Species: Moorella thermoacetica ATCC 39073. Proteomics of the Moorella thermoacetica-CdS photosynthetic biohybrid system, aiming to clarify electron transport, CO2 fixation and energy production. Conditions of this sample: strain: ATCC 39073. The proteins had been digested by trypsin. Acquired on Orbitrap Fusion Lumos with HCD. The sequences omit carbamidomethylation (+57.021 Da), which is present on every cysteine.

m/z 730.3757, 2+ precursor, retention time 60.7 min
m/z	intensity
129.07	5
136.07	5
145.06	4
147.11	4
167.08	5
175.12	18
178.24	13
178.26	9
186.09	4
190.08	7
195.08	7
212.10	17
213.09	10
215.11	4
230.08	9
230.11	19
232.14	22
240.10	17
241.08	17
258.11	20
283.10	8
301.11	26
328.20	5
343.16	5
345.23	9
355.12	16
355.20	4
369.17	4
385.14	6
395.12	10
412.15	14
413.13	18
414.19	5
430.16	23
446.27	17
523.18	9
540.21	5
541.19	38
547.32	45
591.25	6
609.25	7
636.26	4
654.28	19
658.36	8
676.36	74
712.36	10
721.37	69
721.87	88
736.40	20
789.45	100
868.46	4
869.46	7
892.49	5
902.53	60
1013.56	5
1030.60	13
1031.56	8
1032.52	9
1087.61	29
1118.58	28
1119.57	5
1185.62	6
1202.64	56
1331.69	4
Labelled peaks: {"y1 +R": 175.12, "y2 +G": 232.14, "y3 +I": 345.23, "y4 +T": 446.27, "y5 +T": 547.32, "y6 +E": 676.36, "y7 +L": 789.45, "y8 +L": 902.53, "y10 +GQ": 1087.61, "y11 +D": 1202.64, "y12 +E": 1331.69, "b2 +QE": 258.11, "b4 +DG": 430.16, "y2-NH3": 215.11, "y3-NH3": 328.20, "y6-H2O": 658.36, "y9-NH3": 1013.56, "y11-NH3": 1185.62, "b2-H2O": 240.10, "b2-NH3": 241.08, "b3-H2O": 355.12, "b4-H2O": 412.15, "b4-NH3": 413.13, "b5-H2O": 540.21, "b5-NH3": 541.19, "b6-NH3": 654.28, "a2": 230.11, "prec-H2O^2": 721.37, "internal GQ": 186.09, "internal DGQ": 301.11, "prec-H2O^2 M+1": 721.87}
Potential peptides: {"QEDGQLLETTIGR": 0.50, "QEDGQILETTIGR": 0.50}
Precursor neutral mass: 1458.737 Da